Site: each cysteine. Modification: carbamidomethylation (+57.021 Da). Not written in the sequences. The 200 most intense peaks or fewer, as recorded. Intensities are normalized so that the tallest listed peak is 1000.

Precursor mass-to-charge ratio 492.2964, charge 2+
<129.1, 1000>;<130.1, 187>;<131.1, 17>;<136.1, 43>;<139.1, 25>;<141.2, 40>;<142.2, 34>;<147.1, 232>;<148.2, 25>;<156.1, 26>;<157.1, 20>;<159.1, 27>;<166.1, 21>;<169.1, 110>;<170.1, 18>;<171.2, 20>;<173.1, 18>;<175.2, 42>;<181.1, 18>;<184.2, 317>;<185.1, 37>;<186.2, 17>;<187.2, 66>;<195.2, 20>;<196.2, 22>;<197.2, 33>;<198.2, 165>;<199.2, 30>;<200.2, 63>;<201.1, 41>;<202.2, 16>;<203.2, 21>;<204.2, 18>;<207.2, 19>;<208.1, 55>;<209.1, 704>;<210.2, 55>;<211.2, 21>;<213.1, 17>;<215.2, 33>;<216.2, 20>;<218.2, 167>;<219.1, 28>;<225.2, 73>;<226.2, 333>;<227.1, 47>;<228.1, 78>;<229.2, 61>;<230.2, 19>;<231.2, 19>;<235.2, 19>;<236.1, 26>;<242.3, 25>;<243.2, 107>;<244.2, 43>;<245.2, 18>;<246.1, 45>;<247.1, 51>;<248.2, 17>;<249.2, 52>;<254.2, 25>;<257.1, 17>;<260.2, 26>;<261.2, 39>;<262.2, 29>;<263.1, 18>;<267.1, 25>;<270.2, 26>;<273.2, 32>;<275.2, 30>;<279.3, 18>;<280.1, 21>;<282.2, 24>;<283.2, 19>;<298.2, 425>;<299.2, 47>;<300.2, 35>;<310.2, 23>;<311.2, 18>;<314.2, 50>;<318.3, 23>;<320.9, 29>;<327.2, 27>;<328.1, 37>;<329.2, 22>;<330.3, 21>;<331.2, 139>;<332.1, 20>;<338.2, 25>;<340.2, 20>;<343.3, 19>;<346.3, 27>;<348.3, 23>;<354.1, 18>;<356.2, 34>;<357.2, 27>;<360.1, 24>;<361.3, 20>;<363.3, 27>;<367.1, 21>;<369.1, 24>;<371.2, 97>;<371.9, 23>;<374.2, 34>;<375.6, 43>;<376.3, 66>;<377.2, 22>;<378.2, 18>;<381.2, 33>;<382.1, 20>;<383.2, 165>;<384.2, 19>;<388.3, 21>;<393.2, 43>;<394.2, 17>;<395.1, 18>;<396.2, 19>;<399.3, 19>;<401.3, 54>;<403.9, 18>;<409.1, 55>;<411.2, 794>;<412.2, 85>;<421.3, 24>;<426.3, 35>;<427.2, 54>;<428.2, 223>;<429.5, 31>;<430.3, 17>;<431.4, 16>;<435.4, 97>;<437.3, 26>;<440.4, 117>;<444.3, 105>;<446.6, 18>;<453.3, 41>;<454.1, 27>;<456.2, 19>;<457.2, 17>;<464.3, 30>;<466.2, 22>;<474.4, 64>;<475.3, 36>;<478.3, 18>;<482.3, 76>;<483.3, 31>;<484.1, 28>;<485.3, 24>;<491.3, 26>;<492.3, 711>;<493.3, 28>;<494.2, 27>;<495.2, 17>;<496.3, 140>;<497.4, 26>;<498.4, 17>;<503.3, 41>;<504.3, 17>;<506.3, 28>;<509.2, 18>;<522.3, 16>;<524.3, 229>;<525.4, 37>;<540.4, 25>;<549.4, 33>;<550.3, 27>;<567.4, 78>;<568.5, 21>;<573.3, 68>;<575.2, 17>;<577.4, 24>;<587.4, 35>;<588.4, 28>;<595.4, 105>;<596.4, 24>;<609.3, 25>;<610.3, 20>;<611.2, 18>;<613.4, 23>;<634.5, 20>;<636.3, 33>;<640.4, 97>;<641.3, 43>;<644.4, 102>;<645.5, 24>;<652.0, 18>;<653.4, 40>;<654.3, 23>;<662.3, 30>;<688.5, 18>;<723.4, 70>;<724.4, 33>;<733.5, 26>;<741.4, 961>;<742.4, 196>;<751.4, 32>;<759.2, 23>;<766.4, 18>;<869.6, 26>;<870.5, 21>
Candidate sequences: {"NKPAELIAK": "99%"}
Modified residues: none
Formula: C44H78N12O13
Calculated monoisotopic mass: 982.5811 Da
Explained intensity: 37%
Cleavages seen: 8 of 8
Cleavage: one end was not made by the enzyme
Stretches of unproven order: none
Marked peaks:
ion	m/z
y1-18	129.1
y1	147.1
a2	215.2
y2	218.2
b2-18	225.2
b2-17	226.2
b2	243.2
y3	331.2
y7^2+	371.2
a4	383.2
b4-18	393.2
b4	411.2
b4 M+1	412.2
y8^2+	435.4
y4	444.3
y5	573.3
b6-17	636.3
y6	644.4
y6 M+1	645.5
b6	653.4
y7	741.4
y7 M+1	742.4

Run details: Sample organism: Homo sapiens. Sample conditions: run type: fraction series; strain: HCCLM3; material: cultured cells; health: hepatocellular carcinoma; medium: DMEM with 10% fetal bovine serum; extract: whole-cell lysate tryptic peptides, high-pH reversed-phase fractionated; fraction: 3. For digestion, trypsin was used. The spectra come from Q Exactive HF, and fragmentation was by HCD. The fragment scans are low resolution (about ±0.5 m/z).